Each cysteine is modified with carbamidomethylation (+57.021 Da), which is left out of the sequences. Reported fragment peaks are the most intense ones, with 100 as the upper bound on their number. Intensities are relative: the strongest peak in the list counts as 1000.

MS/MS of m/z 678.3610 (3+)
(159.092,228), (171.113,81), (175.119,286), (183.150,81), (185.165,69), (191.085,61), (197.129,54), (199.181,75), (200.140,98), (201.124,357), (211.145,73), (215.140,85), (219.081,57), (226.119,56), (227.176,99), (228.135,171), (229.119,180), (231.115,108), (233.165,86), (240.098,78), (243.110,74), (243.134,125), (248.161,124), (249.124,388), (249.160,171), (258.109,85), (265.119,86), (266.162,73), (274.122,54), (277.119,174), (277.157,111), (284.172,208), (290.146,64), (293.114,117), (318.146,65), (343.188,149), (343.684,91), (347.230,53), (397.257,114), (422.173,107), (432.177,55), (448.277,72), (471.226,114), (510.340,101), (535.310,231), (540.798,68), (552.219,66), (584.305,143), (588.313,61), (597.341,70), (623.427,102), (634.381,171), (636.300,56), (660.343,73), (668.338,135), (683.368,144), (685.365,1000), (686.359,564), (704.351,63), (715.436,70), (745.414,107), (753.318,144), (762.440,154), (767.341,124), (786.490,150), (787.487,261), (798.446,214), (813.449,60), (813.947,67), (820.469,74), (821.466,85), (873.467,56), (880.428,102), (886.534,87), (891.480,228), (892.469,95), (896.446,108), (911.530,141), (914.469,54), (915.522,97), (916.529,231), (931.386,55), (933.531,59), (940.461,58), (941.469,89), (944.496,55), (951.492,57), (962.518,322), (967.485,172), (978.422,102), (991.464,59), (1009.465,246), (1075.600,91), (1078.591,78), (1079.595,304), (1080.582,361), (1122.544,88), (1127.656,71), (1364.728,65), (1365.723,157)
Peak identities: y5 = 588.31 | y6 = 685.37 | y6^2 = 343.19 | y7 = 798.45 | y8 = 911.53 | b2 = 228.14 | b6 = 636.30 | b7 = 767.34 | b8 = 880.43 | b9 = 1009.47 | b10 = 1122.54 | y6-NH3 = 668.34 | b9-H2O = 991.46 | a2 = 200.14
Peptide: VQYSSAMLELLLPAIRDN
Confidence in the match: 0.99
Formula: C90H149N23O28S
Error: -2.5 ppm
Matched intensity: 20%
Backbone bonds with an ion: 9 of 17
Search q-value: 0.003
Observed mass: 2032.061 Da
Order not fixed by the main ion series: V1-Q2, Y3-A6, A14-N18

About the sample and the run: Sample details: organism: Diploria labyrinthiformis; material: coral nubbin (tissue with skeleton). Digest: trypsin. The measurements were made on Orbitrap Fusion Lumos.